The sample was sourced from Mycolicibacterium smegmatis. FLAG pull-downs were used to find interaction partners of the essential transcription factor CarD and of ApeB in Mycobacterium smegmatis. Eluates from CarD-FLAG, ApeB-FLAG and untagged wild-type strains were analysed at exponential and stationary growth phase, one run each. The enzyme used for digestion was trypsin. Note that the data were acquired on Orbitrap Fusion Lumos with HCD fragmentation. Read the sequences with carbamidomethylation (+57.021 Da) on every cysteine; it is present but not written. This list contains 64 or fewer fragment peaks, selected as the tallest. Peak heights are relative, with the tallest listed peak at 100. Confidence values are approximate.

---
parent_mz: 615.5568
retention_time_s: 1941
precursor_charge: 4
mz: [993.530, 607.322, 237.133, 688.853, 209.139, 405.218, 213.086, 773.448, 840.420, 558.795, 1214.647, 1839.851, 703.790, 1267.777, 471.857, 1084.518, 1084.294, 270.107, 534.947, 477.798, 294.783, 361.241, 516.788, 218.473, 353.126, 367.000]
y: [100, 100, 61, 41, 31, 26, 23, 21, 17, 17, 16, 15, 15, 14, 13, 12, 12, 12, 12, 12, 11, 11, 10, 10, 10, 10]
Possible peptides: {"DPGPKPTFNEYPDEVAEAKGVAK": "90%"}
Molecular formula: C110H167N27O37 | Calculated mass: 2458.2016 Da | Matched intensity: 40% | Bond coverage: 7 of 22 | Precursor neutral mass: 2458.198 Da
What each peak is: 607.32: y12(2+); 688.85: y13(2+); 405.22: y12(3+); 213.09: b2; 773.45: y8; 840.42: b8; 558.80: y11(2+); 270.11: b3